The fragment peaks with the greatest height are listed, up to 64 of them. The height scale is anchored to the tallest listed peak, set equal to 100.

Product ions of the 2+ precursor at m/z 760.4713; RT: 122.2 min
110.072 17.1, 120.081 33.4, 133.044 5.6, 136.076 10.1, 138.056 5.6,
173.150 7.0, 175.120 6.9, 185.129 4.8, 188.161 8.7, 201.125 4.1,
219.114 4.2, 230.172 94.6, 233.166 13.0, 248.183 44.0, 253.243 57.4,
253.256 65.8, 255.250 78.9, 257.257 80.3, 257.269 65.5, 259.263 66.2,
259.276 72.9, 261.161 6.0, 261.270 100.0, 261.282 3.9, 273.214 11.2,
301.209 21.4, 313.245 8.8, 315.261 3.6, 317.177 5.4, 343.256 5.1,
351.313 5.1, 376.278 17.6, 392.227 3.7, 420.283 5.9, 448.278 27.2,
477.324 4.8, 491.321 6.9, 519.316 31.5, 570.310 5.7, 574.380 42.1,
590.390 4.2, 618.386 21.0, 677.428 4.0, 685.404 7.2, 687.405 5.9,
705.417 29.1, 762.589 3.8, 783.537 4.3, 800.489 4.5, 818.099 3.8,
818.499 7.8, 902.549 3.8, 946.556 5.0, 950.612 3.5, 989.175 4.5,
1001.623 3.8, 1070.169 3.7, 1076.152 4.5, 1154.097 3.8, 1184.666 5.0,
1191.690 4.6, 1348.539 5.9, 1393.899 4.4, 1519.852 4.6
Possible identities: {"(+229.16)-AFAVSLQPTK(+229.16)": "99%"}
Modified residues: a TMT 6/10/11-plex tag on the N-terminus and a TMT 6/10/11-plex tag on K10 | Monoisotopic mass: 1518.9176 Da | Matched intensity: 31% | Cleavages seen: 9 of 9 | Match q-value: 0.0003 | Neutral mass: 1518.928 Da
Peak labels: 230.172: intact tag | 574.380: y3+ | 120.081: imm. F | 519.316: b3+ | 705.417: b5+ | 448.278: b2+ | 301.209: b1+ | 618.386: b4+ | 376.278: y1+ | 273.214: a1+ | 818.499: b6+ | 491.321: a3+ | 687.405: b5-H2O+ | 420.283: a2+ | 946.556: b7+ | 477.324: y2+ | 800.489: b6-H2O+ | 590.390: a4+ | 1001.623: y7+ | 902.549: y6+

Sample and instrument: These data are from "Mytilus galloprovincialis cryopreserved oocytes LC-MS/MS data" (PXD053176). Sample species: Mytilus galloprovincialis. The sample: material: oocytes; multiplexed conditions: seawater control, DMSO 1.5 M, ethylene glycol 1.5 M, each cryoprotectant with flash freezing or monitored slow freezing; fraction: 8. Proteolytic enzyme: trypsin. Mass spectrometer used: LTQ Orbitrap Elite.